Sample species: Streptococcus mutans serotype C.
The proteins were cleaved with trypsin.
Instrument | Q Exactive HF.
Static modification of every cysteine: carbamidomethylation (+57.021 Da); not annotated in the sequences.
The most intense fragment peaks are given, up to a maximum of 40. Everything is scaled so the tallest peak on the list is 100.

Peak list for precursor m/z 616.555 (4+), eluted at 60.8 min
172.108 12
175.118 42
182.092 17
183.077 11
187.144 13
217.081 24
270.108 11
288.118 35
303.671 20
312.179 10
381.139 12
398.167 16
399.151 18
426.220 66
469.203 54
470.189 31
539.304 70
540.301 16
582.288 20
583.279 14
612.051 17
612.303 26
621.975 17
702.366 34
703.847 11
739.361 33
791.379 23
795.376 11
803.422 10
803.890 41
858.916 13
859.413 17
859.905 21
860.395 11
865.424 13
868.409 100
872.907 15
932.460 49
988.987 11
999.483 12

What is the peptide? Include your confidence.
#1 QASEAIKEEAERAGQYYINHR: 99%

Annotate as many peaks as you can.
172.108 -> a2, 175.118 -> y1, 182.092 -> b2-H2O, 183.077 -> b2-NH3, 217.081 -> int. SE, 270.108 -> b3-NH3, 288.118 -> int. ASE, 312.179 -> y2, 398.167 -> b4-H2O, 399.151 -> b4-NH3, 426.220 -> y3, 469.203 -> b5-H2O, 470.189 -> b5-NH3, 539.304 -> y4, 582.288 -> b6-H2O, 583.279 -> b6-NH3, 612.051 -> p-H2O 4+, 612.303 -> p-NH3 4+, 621.975 -> y15 3+, 702.366 -> y5, 703.847 -> y11 2+, 739.361 -> y12 2+, 791.379 -> b15-NH3 2+, 795.376 -> y13-NH3 2+, 803.890 -> y13 2+, 859.413 -> y14-H2O 2+, 859.905 -> y14-NH3 2+, 865.424 -> y6, 868.409 -> y14 2+, 872.907 -> b16-NH3 2+, 932.460 -> y15 2+, 988.987 -> y16 2+